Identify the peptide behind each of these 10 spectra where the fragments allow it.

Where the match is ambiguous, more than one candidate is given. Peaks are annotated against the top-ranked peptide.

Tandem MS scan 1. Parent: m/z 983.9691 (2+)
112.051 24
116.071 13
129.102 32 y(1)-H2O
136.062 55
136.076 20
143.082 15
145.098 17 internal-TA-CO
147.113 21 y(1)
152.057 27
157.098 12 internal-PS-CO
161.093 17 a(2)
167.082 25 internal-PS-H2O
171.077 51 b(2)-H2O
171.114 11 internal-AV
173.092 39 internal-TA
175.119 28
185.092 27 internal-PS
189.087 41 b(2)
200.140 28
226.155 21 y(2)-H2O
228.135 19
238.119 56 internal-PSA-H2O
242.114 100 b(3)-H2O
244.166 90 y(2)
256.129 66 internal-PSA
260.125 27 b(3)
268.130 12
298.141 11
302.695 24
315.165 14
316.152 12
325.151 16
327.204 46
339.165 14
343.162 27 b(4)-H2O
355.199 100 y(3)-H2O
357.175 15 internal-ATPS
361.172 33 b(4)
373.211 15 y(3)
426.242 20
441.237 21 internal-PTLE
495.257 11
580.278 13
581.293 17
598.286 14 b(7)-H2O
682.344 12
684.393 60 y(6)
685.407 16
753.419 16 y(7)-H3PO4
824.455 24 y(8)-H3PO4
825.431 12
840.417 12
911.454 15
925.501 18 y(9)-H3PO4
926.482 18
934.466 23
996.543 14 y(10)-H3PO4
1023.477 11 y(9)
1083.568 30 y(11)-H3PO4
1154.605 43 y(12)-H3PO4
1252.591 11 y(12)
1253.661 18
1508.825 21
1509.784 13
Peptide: STATPSAVASATAS[+79.9663]PTLEPK (prob. 98%)

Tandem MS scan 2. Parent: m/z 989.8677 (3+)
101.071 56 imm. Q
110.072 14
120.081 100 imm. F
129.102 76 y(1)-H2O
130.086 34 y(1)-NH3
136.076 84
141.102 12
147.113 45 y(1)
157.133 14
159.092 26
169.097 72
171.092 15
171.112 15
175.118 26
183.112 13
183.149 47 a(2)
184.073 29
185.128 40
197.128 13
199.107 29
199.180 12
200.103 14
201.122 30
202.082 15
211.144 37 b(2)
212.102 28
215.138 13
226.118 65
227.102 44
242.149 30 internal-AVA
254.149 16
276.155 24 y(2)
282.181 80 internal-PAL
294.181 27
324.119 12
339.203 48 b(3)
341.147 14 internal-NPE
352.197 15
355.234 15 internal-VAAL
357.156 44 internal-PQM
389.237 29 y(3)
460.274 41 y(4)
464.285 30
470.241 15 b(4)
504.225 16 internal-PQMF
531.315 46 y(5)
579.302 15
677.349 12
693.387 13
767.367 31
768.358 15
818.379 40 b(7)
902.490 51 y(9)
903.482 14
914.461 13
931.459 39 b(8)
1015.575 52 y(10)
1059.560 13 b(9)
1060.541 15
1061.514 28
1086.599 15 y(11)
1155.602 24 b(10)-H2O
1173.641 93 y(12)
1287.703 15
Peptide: LPQMFSNIKNPEPALLSALNSAVAALEK at M+1 (prob. 70%) or LPQMFSNIKN[+0.9840]PEPALLSALNSAVAALEK (prob. 20%) or LPQMFSN[+0.9840]IKNPEPALLSALNSAVAALEK (prob. 5%)

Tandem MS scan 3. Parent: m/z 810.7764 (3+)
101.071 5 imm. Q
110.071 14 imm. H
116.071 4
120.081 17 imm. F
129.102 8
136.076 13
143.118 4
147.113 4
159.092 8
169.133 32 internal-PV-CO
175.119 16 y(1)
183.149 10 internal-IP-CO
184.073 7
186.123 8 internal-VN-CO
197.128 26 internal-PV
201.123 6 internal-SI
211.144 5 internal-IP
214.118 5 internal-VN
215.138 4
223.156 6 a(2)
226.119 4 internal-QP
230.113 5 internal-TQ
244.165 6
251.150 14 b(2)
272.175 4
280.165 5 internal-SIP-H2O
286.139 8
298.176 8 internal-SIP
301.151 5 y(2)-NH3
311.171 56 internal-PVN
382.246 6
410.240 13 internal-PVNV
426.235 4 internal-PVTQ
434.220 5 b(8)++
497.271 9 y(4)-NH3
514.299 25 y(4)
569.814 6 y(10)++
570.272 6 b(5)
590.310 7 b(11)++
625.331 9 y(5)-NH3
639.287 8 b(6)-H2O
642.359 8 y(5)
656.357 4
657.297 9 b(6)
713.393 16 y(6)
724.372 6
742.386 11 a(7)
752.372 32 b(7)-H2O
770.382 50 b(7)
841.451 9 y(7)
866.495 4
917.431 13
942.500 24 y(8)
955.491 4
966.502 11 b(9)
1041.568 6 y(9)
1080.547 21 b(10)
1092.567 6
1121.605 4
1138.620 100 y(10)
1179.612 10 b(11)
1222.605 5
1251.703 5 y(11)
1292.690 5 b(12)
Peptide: HLGFDSIPVNVIPVTQAQPVE[+14.0157]R (prob. 90%)

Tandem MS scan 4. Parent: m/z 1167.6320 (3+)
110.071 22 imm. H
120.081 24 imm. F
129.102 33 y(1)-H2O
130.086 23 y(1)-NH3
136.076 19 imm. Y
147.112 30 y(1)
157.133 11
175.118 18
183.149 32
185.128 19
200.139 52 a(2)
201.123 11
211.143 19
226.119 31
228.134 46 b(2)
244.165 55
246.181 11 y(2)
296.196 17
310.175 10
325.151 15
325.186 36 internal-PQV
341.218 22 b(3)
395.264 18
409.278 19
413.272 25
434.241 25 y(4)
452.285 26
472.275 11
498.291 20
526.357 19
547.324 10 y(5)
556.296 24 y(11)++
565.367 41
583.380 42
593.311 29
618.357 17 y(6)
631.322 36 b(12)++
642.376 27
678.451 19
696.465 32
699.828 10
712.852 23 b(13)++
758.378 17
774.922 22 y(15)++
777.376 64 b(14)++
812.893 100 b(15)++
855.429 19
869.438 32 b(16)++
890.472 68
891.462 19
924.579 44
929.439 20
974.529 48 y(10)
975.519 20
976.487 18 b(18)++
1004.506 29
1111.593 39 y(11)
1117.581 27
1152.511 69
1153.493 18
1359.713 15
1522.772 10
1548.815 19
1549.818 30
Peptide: NLLNFGHSIGHAYEAILTPQVLHGEAVAIGMVK at M+1 (prob. 90%)

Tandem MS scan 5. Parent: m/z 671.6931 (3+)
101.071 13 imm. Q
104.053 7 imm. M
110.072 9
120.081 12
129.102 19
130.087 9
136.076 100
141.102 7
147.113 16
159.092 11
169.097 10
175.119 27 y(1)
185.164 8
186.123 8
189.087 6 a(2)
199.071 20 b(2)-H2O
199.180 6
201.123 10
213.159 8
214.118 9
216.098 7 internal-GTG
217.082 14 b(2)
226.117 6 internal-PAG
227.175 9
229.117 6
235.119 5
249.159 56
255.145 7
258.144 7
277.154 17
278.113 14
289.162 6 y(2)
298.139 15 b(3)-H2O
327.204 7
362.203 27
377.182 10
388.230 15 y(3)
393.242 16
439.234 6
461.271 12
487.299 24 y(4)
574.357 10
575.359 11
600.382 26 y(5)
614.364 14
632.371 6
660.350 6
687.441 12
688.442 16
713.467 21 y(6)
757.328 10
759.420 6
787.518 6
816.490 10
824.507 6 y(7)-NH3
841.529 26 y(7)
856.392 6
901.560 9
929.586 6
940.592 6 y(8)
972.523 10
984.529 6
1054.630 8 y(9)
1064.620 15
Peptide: DTVPAGTGMQNVQLLVVNR at M+1 (prob. 98%)

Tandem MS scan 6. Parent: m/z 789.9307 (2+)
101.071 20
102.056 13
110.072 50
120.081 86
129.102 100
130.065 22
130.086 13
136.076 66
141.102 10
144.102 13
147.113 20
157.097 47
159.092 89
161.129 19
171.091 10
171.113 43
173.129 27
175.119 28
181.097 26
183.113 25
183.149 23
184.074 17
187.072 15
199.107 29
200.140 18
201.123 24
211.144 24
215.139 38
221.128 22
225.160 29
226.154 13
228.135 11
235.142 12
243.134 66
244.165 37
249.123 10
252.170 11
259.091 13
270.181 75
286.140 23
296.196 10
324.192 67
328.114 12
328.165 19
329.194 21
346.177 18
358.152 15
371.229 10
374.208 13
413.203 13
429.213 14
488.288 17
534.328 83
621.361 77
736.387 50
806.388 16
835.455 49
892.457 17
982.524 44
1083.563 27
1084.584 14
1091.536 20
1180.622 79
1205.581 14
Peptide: no peptide assigned

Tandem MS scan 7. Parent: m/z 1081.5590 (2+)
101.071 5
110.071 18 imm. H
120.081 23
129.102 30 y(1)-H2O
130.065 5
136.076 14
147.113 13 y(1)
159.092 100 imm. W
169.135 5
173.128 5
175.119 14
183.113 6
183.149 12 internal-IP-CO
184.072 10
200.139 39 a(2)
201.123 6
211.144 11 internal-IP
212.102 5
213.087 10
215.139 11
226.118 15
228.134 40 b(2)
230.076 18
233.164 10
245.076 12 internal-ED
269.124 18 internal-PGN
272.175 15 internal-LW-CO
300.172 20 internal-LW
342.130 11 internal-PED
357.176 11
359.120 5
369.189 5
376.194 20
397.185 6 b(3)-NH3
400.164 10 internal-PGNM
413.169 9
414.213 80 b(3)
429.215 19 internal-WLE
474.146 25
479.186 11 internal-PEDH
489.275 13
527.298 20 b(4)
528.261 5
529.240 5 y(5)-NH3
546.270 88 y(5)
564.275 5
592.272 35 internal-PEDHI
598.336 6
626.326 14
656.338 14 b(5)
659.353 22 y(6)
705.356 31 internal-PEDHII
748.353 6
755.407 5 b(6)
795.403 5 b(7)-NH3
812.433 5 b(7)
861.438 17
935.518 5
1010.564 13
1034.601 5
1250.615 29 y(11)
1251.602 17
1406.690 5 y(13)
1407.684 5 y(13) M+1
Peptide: NLWLEVGVPEDHIIPGNMK at M+1 (prob. 99%)

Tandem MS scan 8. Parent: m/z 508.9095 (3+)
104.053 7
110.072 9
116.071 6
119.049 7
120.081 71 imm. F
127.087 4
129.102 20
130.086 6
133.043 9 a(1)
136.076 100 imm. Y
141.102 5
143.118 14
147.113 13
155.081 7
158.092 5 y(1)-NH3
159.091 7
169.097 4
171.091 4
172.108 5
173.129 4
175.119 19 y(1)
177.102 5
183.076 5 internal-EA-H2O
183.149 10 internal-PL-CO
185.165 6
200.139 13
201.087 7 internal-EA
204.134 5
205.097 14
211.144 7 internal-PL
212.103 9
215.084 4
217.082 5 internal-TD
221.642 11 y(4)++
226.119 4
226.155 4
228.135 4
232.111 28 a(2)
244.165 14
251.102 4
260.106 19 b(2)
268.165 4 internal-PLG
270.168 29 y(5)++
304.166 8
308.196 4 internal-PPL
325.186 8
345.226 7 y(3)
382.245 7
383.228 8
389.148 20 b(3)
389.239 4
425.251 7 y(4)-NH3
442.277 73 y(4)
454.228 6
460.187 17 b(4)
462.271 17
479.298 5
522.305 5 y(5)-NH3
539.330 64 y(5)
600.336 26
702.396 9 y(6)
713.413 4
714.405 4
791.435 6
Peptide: C[+57.0215]VEAFTDYPPLGR (prob. 99%)

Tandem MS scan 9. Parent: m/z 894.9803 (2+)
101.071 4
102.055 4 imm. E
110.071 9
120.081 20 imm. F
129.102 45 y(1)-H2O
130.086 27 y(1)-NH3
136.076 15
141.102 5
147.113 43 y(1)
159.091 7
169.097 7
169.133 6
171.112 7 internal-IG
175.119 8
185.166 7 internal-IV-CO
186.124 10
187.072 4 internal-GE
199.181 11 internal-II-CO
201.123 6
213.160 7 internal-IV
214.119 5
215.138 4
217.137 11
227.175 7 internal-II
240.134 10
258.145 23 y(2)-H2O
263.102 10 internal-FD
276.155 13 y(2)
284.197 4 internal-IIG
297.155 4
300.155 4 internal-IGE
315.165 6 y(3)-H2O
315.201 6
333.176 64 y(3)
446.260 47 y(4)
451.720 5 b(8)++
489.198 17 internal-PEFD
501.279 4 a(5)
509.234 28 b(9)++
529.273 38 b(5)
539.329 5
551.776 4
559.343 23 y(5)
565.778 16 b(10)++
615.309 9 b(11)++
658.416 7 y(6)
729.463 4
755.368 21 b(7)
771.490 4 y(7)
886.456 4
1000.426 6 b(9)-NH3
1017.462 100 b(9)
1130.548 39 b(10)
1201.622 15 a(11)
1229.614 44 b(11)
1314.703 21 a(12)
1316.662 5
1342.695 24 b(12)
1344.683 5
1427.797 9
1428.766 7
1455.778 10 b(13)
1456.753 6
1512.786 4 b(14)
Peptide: RAATEPEFDIVIIGEK at M+1 (prob. 99%)

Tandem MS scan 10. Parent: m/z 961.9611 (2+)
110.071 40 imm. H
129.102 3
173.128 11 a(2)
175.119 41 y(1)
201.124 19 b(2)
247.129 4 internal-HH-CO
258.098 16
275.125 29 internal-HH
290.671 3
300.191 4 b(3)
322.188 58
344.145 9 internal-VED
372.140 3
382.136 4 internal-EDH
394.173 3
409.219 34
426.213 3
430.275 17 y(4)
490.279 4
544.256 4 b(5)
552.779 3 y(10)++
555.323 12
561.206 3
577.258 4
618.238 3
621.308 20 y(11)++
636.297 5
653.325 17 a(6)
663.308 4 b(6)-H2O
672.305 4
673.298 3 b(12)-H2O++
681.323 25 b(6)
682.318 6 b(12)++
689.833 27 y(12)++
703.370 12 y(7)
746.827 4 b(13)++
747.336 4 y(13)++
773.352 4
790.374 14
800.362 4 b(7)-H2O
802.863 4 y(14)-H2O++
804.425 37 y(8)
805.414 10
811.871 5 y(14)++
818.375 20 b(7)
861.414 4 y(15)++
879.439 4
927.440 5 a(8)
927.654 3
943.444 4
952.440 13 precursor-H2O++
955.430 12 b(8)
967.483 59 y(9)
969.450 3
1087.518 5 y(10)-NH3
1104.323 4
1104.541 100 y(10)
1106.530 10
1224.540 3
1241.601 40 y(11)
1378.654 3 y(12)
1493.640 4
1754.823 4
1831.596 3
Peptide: SLVEDHHHYTGSELAAR at M+1 (prob. 99%)

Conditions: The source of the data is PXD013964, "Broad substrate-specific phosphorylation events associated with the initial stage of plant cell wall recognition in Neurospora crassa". Sampled organism(s): Neurospora crassa. Proteolysis was carried out with trypsin. MS instrument: Q Exactive.